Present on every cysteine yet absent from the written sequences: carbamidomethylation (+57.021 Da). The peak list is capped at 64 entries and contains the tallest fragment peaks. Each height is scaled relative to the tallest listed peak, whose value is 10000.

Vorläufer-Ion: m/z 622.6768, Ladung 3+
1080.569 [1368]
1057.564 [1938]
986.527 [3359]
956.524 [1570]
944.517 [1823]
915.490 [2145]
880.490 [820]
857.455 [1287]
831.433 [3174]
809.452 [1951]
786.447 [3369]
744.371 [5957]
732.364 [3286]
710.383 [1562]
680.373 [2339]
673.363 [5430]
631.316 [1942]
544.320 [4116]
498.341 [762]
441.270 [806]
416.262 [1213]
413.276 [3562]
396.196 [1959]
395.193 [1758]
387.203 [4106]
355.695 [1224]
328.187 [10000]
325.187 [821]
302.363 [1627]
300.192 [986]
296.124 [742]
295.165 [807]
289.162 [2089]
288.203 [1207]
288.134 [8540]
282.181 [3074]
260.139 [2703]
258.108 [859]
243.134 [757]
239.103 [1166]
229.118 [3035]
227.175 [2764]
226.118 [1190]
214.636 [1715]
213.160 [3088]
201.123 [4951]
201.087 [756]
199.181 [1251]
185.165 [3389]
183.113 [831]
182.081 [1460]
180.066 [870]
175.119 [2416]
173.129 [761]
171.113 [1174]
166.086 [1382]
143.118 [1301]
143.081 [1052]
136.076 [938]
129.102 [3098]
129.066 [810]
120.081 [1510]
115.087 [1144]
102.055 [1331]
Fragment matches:
E immonium: 102.055
y1: 175.119
y2: 288.203
internal PQV: 325.187
b6 2+: 355.695
y3: 416.262
y4: 544.320
y5: 673.363
b6: 710.383
y6: 786.447
b7: 809.452
b8: 880.490
y7: 915.490
y8: 986.527
y9: 1057.564
b10: 1080.569
Suggested sequence: LKENPQVAAELEQQIR (confidence 99%)
PTMs: none; Precursor mass error: +4.2 ppm; Explained intensity: 24%; Cleavages seen: 10 of 15; Species: Legionella pneumophila; Precursor neutral mass: 1865.009 Da; Peptide ends: one end was not made by the enzyme

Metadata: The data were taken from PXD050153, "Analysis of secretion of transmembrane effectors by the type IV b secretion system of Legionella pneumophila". Species: Legionella pneumophila. Digested with trypsin. The fragmentation method was HCD, and the measurements were made on Q Exactive.